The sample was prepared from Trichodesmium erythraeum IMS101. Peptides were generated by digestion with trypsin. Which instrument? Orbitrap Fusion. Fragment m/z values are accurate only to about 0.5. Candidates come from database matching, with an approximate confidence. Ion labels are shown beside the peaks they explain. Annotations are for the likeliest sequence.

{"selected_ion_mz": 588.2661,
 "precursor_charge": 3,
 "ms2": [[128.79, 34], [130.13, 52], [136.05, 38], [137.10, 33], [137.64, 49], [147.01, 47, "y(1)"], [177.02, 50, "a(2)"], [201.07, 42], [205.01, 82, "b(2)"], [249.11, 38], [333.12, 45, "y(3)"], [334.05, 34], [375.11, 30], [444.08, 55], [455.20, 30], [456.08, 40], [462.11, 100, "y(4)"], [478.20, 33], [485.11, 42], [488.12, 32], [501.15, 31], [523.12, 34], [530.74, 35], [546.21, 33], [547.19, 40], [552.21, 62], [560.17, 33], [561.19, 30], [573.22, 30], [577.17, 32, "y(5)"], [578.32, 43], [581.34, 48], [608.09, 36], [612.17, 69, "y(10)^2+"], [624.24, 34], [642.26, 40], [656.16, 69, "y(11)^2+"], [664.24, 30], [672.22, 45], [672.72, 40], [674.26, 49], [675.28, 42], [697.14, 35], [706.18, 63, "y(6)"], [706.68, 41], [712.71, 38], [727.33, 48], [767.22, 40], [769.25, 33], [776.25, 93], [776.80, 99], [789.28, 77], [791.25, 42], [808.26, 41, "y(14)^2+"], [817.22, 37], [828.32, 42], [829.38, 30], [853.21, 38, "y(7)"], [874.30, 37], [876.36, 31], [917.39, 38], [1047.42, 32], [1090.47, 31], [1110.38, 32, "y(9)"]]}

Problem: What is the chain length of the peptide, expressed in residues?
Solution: 15 amino acid residues.

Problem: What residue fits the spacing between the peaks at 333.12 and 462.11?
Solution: Peak-to-peak difference 128.99; matches glutamate (E), residue mass 129.04.

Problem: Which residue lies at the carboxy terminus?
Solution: Lysine [K].

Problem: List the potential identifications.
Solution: FGFTSLEKM[Oxidation]EDEGEK
How sure: confident

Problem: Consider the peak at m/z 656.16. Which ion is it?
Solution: The ion y(11)^2+ gives the peak at m/z 656.16; it corresponds to the last 11 residues (SLEKMEDEGEK), charge 2+.

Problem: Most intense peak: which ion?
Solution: The ion at m/z 462.11 is y(4), corresponding to the last 4 residues (EGEK), charge 1+.

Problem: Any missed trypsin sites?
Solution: Missed cleavages: 1; C-terminal to K8.